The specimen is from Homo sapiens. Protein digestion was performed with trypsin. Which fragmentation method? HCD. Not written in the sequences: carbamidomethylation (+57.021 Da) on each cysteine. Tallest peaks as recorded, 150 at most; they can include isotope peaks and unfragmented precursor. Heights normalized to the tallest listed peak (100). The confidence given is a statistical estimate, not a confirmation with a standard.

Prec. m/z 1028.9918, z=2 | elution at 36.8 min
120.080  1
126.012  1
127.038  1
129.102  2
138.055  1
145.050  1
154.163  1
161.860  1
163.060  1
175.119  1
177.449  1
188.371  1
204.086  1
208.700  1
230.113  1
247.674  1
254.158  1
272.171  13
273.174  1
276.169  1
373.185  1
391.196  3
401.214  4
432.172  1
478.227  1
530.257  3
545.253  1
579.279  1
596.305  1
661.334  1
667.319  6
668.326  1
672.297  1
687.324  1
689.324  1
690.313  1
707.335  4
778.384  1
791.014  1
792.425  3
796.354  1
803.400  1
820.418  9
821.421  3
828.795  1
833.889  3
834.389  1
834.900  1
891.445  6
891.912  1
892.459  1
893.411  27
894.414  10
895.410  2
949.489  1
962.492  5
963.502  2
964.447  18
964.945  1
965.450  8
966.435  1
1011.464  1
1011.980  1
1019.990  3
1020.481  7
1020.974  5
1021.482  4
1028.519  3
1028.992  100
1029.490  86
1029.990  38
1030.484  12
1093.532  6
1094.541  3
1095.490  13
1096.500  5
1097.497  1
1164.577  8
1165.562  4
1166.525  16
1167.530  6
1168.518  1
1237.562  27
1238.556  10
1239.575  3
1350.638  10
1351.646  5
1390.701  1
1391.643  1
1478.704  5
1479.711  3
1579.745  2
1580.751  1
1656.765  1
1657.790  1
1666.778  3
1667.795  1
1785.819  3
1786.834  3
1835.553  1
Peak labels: 175.119 y1 +R, 272.171 y2 +P, 401.214 y3 +E, 530.257 y4 +E, 667.319 y5 +H, 796.354 y6 +E, 893.411 y7 +P, 964.447 y8 +A, 1095.490 y9 +M, 1166.525 y10 +A, 1237.562 y11 +A, 1350.638 y12 +I, 1478.704 y13 +Q, 1579.745 y14 +T, 1666.778 y15 +S, 833.889 y15^2, 276.169 b2 +KF, 391.196 b3 +N[Deamidated], 478.227 b4 +S, 579.279 b5 +T, 707.335 b6 +Q, 820.418 b7 +I, 891.445 b8 +A, 962.492 b9 +A, 1093.532 b10 +M, 1164.577 b11 +A, 1656.765 b15, 1785.819 b16 +E, 373.185 b3-H2O, 689.324 b6-H2O, 690.313 b6-NH3, 803.400 b7-NH3, 687.324 b13-NH3^2, 792.425 a7, 1019.990 precursor-H2O^2, 1020.481 precursor-NH3^2, 1028.992 precursor^2, 230.113 int TQ, 432.172 int N[Deamidated]STQ, 120.080 imm(F), 273.174 y2+i, 668.326 y5+i, 821.421 b7+i, 834.389 y15^2+i, 894.414 y7+i, 895.410 y7+2i, 963.502 b9+i, 965.450 y8+i, 1020.974 precursor-NH3^2+i, 1021.482 precursor-NH3^2+2i, 1029.490 precursor^2+i, 1029.990 precursor^2+2i, 1030.484 precursor^2+3i, 1094.541 b10+i, 1096.500 y9+i, 1097.497 y9+2i, 1167.530 y10+i, 1238.556 y11+i, 1351.646 y12+i, 1479.711 y13+i, 1580.751 y14+i, 1667.795 y15+i, 1786.834 b16+i
Proposed sequence: KFN[Deamidated]STQIAAMAPEHEEPR, 99%
Modified residues: deamidation on N3
Molecular formula: C88H137N25O30S
Calculated monoisotopic mass: 2055.9684 Da
Mass error: +0.3 ppm
Source protein: Glucoside xylosyltransferase 1 (GXYLT1, Q4G148)
Position in protein: 235-252
Taxon: Homo sapiens
Observed mass: 2055.969 Da